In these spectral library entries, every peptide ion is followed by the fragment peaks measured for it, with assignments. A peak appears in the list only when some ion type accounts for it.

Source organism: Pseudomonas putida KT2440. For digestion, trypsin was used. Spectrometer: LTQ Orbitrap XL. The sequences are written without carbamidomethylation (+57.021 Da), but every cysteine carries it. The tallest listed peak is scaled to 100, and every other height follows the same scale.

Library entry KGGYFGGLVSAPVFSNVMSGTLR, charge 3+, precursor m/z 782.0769
* peak(169.132, 21) (int. PV-CO)
* peak(175.119, 6) (y1)
* peak(197.127, 20) (int. PV)
* peak(446.273, 11) (y4)
* peak(533.303, 33) (y5)
* peak(664.342, 100) (y6)
* peak(733.375, 12) (y14^2+)
* peak(763.411, 25) (y7)
* peak(780.409, 28) (b8)
* peak(877.457, 20) (y8)
* peak(948.492, 5) (b10-H2O)
* peak(964.484, 52) (y9)
* peak(1037.536, 67) (b11)
* peak(1111.547, 52) (y10)
* peak(1233.655, 24) (b13)
* peak(1307.674, 45) (y12)
ID confidence: very high, 99%

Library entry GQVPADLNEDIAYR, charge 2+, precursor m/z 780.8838
* peak(141.102, 3) (int. PA-CO)
* peak(169.060, 13) (b2-NH3)
* peak(169.097, 6) (int. PA)
* peak(175.119, 2) (y1)
* peak(186.087, 100) (b2)
* peak(284.123, 11) (int. PAD)
* peak(285.155, 11) (b3)
* peak(409.217, 3) (y3)
* peak(522.305, 6) (y4)
* peak(637.330, 2) (y5)
* peak(638.810, 58) (y11^2+)
* peak(688.340, 5) (y12^2+)
* peak(766.377, 3) (y6)
* peak(880.414, 12) (y7)
* peak(993.495, 10) (y8)
* peak(1108.522, 13) (y9)
* peak(1179.560, 9) (y10)
* peak(1276.612, 71) (y11)
ID confidence: very high, 99%

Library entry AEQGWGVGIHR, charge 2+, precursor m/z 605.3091
* peak(84.045, 7) (imm E-H2O)
* peak(86.097, 27) (imm L/I)
* peak(101.071, 55) (imm Q)
* peak(173.091, 48) (a2)
* peak(175.119, 57) (y1)
* peak(201.086, 42) (b2)
* peak(214.118, 52) (int. GVG)
* peak(312.177, 23) (y2)
* peak(482.282, 55) (y4)
* peak(496.758, 42) (y9-NH3^2+)
* peak(638.371, 100) (y6)
* peak(824.447, 25) (y7)
* peak(881.475, 86) (y8)
* peak(1009.532, 14) (y9)
ID confidence: very high, 99%